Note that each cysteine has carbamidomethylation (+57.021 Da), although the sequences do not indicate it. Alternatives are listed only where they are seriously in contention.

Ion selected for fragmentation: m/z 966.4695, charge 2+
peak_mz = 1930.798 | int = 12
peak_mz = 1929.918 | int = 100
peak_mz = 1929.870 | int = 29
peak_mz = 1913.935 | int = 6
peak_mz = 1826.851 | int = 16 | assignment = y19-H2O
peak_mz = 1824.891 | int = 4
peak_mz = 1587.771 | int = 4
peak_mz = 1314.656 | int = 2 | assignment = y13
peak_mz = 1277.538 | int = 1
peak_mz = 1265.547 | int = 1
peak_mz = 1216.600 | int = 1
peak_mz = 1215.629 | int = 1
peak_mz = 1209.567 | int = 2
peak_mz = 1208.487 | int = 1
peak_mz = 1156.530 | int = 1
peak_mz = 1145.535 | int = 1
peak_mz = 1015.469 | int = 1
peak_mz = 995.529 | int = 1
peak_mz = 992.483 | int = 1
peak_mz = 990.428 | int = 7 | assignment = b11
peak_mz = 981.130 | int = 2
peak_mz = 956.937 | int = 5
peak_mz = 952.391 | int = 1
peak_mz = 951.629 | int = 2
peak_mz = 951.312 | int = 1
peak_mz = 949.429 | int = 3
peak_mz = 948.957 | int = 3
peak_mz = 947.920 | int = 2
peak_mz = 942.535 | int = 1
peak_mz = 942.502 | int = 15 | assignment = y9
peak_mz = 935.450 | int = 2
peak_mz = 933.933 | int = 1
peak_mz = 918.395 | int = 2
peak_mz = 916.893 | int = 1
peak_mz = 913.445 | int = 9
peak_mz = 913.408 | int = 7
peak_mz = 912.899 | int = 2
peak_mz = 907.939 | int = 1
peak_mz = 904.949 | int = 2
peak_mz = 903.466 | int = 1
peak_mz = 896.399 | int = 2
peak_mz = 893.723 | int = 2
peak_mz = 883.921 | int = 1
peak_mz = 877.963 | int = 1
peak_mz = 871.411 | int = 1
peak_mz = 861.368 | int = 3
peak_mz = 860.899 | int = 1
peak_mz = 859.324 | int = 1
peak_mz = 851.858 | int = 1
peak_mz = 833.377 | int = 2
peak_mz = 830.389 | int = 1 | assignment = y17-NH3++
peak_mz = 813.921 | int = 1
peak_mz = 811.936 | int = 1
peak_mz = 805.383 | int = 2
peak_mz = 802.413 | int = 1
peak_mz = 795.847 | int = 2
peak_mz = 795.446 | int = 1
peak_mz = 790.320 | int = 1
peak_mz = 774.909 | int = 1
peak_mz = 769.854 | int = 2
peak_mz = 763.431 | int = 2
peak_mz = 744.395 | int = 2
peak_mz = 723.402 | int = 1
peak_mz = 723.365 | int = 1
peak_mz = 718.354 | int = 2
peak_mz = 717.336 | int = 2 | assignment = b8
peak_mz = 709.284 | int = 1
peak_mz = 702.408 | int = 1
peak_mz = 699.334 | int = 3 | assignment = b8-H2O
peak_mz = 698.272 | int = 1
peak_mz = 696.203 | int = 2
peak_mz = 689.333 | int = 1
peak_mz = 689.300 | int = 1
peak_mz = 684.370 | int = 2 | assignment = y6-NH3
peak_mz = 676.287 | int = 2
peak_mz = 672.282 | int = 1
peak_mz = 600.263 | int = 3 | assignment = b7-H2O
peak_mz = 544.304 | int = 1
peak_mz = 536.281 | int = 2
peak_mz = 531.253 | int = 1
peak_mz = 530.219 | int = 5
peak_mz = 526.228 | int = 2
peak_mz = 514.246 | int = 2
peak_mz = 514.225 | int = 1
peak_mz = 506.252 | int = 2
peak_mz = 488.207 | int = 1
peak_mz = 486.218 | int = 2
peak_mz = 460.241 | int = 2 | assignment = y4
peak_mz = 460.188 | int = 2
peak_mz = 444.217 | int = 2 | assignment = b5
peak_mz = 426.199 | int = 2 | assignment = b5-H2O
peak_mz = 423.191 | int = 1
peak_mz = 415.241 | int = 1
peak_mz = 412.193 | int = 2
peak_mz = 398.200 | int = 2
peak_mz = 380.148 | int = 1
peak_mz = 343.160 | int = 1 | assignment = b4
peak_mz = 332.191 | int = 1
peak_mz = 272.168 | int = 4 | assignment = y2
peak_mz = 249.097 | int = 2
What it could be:
  SPASTSSVN(+0.98)GTPGSQLSTPR (confidence 50%)

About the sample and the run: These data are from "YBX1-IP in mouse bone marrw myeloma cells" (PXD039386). Sample origin: Mus musculus. Cell lysis, YBX1 immunoprecipitation, SDS-PAGE, in-gel reduction (DTT), alkylation (iodoacetamide) and trypsin digestion, peptide extraction with acetonitrile/formic acid; LC-MS/MS on Q Exactive HF. Conditions of this sample: material: bone marrow myeloma cells; treatment: immunoprecipitation with anti-YBX1 antibody; extract: YBX1 immunoprecipitate, in-gel trypsin digest. Enzyme used for proteolysis: trypsin. Recorded with CID fragmentation (instrument: Q Exactive HF).